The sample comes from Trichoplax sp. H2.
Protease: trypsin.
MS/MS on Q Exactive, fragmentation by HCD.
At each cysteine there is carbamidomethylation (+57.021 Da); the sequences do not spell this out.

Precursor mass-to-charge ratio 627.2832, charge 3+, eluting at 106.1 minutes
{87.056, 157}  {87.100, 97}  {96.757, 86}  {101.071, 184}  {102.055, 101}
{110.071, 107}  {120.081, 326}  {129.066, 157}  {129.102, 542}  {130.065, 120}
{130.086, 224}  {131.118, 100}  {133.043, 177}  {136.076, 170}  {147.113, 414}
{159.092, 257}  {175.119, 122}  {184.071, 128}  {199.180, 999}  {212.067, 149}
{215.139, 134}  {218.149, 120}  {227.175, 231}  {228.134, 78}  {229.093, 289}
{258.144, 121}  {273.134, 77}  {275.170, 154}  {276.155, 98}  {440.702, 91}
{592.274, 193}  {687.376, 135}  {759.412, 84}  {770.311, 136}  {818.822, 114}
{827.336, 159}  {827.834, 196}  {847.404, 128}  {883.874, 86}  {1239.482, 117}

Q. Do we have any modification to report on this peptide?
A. No, none to report.

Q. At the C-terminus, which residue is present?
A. Lysine [K].

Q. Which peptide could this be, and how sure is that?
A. ILNNWDEDCKGCVEK - 99%

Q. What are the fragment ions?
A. 87.056 -> immonium N; 102.055 -> immonium E; 129.102 -> y1-H2O; 130.086 -> y1-NH3; 133.043 -> immonium C(cam); 147.113 -> y1; 159.092 -> immonium W; 199.180 -> a2; 227.175 -> b2; 228.134 -> int(LN); 229.093 -> int(NN); 258.144 -> y2-H2O; 276.155 -> y2; 440.702 -> y7++; 592.274 -> y5; 770.311 -> y12++; 818.822 -> y13-NH3++; 827.336 -> y13++; 827.834 -> y13++ isotope; 883.874 -> y14++; 1239.482 -> y10

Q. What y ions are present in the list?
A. y1, y2, y5, y7, y10, y12, y13 and y14.